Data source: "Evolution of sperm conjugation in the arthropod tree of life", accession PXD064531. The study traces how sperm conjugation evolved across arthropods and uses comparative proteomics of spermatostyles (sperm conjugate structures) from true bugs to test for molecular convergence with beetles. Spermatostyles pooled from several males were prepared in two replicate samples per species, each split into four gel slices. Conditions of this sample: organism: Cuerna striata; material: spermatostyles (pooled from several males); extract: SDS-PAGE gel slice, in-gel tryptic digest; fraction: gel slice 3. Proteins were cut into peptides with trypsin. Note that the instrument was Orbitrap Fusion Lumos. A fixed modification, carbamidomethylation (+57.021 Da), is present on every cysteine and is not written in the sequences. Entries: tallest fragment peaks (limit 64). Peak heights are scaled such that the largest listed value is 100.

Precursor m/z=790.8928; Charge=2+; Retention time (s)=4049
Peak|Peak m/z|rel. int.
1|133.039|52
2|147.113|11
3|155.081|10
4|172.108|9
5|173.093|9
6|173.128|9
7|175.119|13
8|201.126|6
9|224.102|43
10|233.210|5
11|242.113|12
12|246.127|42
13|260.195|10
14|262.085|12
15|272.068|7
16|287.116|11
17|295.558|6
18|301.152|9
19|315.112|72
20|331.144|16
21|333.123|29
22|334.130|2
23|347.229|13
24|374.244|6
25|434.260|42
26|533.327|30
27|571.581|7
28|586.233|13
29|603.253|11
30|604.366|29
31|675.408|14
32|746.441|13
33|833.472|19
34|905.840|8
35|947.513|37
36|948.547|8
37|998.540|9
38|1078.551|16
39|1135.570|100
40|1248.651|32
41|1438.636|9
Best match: ATCIGMNSAAAVSSLK
Est. probability: 99%
Competing matches: n/a
Modified residues: only the fixed ones
Formula: C64H113N19O23S2
Calculated mass: 1579.7698 Da
Precursor error: +0.8 ppm
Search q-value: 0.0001
From protein: Proteasome subunit alpha type (g.11720, A0A1B6GUW9)
Observed mass: 1579.771 Da
Residues the ladder does not order: A1-T2
Annotation:
1135.570  y12
315.112  b3-H2O
434.260  y4
947.513  y10
1248.651  y13
533.327  y5
333.123  b3
604.366  y6
833.472  y9
1078.551  y11
331.144  internal CIG
675.408  y7
746.441  y8
347.229  y3
262.085  internal TC
147.113  y1
155.081  b2-H2O
260.195  y2
301.152  internal SAAA
173.093  b2